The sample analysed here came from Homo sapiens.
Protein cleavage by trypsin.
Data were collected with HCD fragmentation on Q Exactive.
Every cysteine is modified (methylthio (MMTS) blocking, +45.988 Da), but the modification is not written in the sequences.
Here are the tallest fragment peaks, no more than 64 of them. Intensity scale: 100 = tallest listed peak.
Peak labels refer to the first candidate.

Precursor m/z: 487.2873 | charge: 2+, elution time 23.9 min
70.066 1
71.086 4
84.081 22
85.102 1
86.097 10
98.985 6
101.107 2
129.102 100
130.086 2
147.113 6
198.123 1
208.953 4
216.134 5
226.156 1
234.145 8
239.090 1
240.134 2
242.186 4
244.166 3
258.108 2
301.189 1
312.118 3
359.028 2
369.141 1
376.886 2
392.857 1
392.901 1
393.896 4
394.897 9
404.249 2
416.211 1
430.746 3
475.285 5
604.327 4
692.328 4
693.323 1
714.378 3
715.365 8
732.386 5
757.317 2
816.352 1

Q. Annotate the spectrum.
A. 147.113 -> y1 | 234.145 -> y2 | 404.249 -> y4 | 475.285 -> y5 | 604.327 -> y6 | 732.386 -> y7 | 430.746 -> y8^2 | 242.186 -> b2 | 129.102 -> y1-H2O | 130.086 -> y1-NH3 | 216.134 -> y2-H2O | 714.378 -> y7-H2O | 715.365 -> y7-NH3 | 258.108 -> internal EAG | 84.081 -> immonium K-NH3 | 86.097 -> immonium L/I | 101.107 -> immonium K

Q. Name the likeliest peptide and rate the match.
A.
  IKQEAGLSK, probability 99%

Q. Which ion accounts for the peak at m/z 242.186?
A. For m/z 242.186, the assignment is b2: the first 2 residues (IK), charge 1+.

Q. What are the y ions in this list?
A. y1, y2, y4, y5, y6, y7 and y8.

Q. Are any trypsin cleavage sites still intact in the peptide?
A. Cleavage did not occur after K2; the total is 1.

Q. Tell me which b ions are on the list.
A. b2.